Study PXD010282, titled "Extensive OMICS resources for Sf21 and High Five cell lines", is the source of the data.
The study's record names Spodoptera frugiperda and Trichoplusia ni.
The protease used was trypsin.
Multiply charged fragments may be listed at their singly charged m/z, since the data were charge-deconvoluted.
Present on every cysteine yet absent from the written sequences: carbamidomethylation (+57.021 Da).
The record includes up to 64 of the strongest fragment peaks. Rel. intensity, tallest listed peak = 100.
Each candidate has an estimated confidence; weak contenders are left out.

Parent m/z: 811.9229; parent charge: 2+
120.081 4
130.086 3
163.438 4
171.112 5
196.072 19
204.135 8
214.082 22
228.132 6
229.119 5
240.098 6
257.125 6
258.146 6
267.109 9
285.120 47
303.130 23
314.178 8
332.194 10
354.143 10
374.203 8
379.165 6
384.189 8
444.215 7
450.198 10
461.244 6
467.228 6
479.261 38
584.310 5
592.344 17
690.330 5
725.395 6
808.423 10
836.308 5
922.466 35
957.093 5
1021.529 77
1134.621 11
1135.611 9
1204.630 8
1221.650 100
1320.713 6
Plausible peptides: {"GSSAVSIVNSEIFQGK": "99%"}
Mods: none; Molecular formula: C70H115N19O25; Share of listed intensity explained: 75%; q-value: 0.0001; From protein: Peroxisomal multifunctional enzyme type 2 (LOC113504311, A0A7E5WQC5); Position in protein: 419-434; Species: Trichoplusia ni; Residues the ladder does not order: G1-A4, S10-E11, G15-K16
Fragment annotation:
120.081  Imm-F
130.086  y1-NH3
171.112  AV internal
204.135  y2
214.082  b3-H2O
258.146  SAV internal
285.120  b4-H2O
303.130  b4
332.194  y3
384.189  b5-H2O
479.261  y4
584.310  b7-H2O
592.344  y5
808.423  y7
922.466  y8
1021.529  y9
1134.621  y10
1204.630  y11-NH3
1221.650  y11
1320.713  y12